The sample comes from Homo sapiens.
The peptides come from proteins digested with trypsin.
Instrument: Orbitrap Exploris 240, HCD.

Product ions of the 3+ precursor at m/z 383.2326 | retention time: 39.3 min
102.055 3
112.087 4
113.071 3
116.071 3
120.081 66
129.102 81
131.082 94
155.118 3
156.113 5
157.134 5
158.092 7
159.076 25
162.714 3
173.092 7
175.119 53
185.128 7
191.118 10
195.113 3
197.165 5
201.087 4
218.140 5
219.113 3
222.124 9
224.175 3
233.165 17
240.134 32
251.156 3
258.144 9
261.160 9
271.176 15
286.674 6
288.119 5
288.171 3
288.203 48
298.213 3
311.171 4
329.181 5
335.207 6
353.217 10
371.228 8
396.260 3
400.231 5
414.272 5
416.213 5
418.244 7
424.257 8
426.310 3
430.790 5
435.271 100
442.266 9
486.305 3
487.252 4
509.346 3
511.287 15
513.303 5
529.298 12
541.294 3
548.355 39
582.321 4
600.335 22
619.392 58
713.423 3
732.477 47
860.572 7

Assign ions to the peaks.
- 175.119: y1
- 288.203: y2
- 435.271: y3
- 218.140: y3++
- 548.355: y4
- 619.392: y5
- 732.477: y6
- 860.572: y7
- 430.790: y7++
- 159.076: b2
- 288.119: b3
- 416.213: b4
- 529.298: b5
- 600.335: b6
- 713.423: b7
- 158.092: y1-NH3
- 271.176: y2-NH3
- 418.244: y3-NH3
- 486.305: y8-H2O++
- 511.287: b5-H2O
- 582.321: b6-H2O
- 131.082: a2
- 157.134: internal LA-CO
- 173.092: internal AE-CO
- 185.128: internal LA
- 201.087: internal AE
- 233.165: internal LF-CO
- 240.134: internal EK-H2O
- 258.144: internal EK
- 261.160: internal LF
- 298.213: internal LAL
- 311.171: internal AEK-H2O
- 329.181: internal AEK
- 353.217: internal EKL-H2O
- 371.228: internal EKL
- 426.310: internal KLAL
- 442.266: internal AEKL
- 102.055: immonium E
- 112.087: immonium R-NH3
- 120.081: immonium F

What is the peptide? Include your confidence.
1) SAEKLALFLR | 99%

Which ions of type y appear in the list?
y1, y2, y3, y4, y5, y6 and y7.

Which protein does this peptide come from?
Zinc finger CCHC domain-containing protein 3 (ZCCHC3, Q9NUD5), residues 218 to 227.

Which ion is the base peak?
The peak at m/z 435.271 is y3: the last 3 residues (FLR), charge 1+.